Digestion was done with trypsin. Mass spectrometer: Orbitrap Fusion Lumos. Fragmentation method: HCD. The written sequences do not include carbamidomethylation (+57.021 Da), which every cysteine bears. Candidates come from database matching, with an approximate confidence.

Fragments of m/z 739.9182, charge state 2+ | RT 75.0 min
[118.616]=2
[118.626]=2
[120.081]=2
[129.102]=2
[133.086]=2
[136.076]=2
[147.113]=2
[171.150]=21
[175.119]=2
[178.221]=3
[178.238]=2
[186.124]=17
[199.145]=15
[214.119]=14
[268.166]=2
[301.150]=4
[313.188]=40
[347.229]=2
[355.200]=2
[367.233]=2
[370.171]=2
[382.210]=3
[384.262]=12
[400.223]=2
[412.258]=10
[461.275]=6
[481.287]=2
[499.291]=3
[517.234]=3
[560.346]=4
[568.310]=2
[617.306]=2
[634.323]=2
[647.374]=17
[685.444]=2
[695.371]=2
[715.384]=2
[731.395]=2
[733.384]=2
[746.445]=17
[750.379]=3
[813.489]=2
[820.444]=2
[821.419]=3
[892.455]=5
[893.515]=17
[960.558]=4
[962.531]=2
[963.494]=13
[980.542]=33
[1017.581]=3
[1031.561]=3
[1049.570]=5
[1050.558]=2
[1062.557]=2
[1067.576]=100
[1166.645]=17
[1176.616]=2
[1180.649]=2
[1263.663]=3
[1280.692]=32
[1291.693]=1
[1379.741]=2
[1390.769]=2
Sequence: VVNVSSFVSVNSLK
Confidence in the match: firm
Other possibilities: -
Modifications: none; Calculated monoisotopic mass: 1477.8140 Da; Precursor mass error: +5.3 ppm; Matched intensity: 83%; Cleavages seen: 12 of 13; Order not fixed by the main ion series: S12-L13
Ions assigned: 147.113 y1 +K, 347.229 y3 +SL, 461.275 y4 +N, 560.346 y5 +V, 647.374 y6 +S, 746.445 y7 +V, 893.515 y8 +F, 980.542 y9 +S, 1067.576 y10 +S, 1166.645 y11 +V, 1280.692 y12 +N, 1379.741 y13 +V, 199.145 b2 +VV, 313.188 b3 +N, 412.258 b4 +V, 499.291 b5 +S, 733.384 b7 +SF, 129.102 y1-H2O, 962.531 y9-H2O, 1049.570 y10-H2O, 1050.558 y10-NH3, 1263.663 y12-NH3, 568.310 b6-H2O, 715.384 b7-H2O, 171.150 a2, 384.262 a4, 731.395 precursor-NH3^2, 186.124 VN-CO internal, 214.119 VN internal, 301.150 NVS internal, 400.223 VNVS internal, 120.081 immonium F